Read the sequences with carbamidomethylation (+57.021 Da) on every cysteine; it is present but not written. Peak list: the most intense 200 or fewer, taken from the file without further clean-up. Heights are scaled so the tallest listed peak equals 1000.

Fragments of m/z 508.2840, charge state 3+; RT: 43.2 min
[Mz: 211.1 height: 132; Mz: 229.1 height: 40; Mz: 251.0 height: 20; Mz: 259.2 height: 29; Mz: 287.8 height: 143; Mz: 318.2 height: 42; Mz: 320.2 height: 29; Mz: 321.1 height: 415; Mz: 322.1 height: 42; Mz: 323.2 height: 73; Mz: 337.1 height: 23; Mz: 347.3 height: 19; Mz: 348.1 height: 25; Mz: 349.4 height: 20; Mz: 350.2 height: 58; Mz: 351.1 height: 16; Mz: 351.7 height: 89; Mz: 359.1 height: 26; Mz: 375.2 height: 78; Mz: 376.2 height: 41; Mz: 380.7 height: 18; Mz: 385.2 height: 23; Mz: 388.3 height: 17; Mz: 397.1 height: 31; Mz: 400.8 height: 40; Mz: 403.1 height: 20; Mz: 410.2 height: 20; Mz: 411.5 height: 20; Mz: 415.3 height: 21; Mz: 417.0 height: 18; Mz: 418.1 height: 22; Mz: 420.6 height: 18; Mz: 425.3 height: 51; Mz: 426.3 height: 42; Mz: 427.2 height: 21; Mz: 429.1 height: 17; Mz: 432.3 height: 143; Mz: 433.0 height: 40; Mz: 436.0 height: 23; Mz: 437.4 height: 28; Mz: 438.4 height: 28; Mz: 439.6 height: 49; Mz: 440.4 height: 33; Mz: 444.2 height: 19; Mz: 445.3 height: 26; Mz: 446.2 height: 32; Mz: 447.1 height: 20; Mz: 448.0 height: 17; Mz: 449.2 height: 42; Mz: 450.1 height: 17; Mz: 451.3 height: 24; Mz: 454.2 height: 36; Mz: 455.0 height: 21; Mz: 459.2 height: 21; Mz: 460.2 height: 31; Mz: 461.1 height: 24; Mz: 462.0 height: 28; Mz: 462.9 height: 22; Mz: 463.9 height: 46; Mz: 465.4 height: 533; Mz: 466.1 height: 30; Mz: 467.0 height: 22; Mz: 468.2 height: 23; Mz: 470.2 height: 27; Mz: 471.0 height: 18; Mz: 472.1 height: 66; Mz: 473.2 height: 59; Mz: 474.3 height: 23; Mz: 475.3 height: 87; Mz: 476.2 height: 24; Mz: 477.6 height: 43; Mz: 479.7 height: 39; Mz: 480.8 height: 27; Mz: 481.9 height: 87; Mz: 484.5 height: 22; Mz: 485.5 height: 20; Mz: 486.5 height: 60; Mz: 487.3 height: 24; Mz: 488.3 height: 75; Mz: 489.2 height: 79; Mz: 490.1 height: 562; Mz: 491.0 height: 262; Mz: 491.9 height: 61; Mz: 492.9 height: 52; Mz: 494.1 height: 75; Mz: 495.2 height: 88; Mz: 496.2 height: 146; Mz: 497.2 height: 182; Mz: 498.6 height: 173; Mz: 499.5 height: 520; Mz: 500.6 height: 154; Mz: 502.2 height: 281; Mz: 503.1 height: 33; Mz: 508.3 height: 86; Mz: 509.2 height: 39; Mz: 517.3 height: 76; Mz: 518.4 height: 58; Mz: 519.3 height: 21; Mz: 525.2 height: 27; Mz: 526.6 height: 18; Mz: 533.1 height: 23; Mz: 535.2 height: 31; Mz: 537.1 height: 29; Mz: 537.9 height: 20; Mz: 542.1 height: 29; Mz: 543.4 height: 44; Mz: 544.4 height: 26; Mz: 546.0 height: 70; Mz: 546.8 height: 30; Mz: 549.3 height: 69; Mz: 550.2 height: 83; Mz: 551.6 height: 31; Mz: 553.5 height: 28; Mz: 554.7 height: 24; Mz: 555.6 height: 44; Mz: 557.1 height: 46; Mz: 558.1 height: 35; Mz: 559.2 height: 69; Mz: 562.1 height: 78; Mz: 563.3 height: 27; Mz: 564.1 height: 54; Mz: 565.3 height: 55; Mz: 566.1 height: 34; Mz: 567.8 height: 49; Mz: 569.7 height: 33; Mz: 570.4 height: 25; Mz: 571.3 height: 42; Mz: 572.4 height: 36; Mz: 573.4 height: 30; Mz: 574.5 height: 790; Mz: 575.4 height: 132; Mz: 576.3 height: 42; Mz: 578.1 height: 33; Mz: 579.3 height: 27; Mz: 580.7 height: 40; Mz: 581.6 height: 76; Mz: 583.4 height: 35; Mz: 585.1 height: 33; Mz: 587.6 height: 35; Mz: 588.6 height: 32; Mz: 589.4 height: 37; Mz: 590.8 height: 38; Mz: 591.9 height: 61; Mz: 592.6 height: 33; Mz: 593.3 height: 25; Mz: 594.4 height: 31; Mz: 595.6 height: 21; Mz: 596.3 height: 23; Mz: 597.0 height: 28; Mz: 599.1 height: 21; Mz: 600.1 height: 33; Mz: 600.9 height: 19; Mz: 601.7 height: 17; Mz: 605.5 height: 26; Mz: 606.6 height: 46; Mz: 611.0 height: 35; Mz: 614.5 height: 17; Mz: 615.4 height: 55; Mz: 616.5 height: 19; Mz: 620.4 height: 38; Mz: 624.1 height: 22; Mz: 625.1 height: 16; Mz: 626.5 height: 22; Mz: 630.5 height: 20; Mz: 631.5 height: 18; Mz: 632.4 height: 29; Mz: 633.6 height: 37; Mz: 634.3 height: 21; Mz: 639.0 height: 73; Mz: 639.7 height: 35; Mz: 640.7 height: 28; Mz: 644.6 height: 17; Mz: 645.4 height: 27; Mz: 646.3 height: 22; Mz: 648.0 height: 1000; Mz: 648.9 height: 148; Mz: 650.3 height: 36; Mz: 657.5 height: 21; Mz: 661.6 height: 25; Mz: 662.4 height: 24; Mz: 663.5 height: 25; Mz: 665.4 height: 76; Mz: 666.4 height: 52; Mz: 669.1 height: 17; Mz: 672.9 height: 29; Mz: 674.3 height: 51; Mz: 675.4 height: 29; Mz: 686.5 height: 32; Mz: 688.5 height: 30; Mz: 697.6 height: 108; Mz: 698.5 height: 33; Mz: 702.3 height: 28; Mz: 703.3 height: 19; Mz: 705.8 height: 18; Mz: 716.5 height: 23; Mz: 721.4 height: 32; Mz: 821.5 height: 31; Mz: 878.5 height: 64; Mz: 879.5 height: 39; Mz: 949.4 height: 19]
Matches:
- [Acetyl]-SVFGKLFGAGGGKAGK: 99%
Theoretical neutral mass: 1521.8304 Da
Matched intensity: 32%
Bond coverage: 6 of 15
Observed mass: 1521.830 Da
Residues the ladder does not order: F3-K5, L6-F7, G10-K16
Fragment annotation: y7++ 287.8 | y8 645.4 | y9++ 351.7 | y11++ 481.9 | y14++ 648.0 | y14+++ 432.3 | y15++ 697.6 | y15+++ 465.4 | b2 229.1 | b9++ 475.3 | y6-H2O 499.5 | b2-H2O 211.1 | b10-H2O++ or b10-NH3++ 495.2 | y13++ or y7 574.5 | y6-H2O M+1 500.6

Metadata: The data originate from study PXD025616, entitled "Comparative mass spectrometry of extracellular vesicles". The study's record names Homo sapiens and Mus musculus. The study profiles proteins on extracellular vesicles from highly and poorly metastatic breast cancer cell lines, human and mouse, to find metastasis-related EV cargo such as integrins. It also pulls down integrin alpha-v (ITGAV) and associated proteins from human breast cancer cell lysates to find proteins that may shuttle integrins into EVs. Recorded for this sample: treatment: ITGAV immunoprecipitation; extract: anti-ITGAV pull-down with streptavidin magnetic beads. Digest: trypsin. The instrument in this experiment was Orbitrap Fusion Lumos; ions were fragmented by CID. The fragment scans are low resolution (about ±0.5 m/z).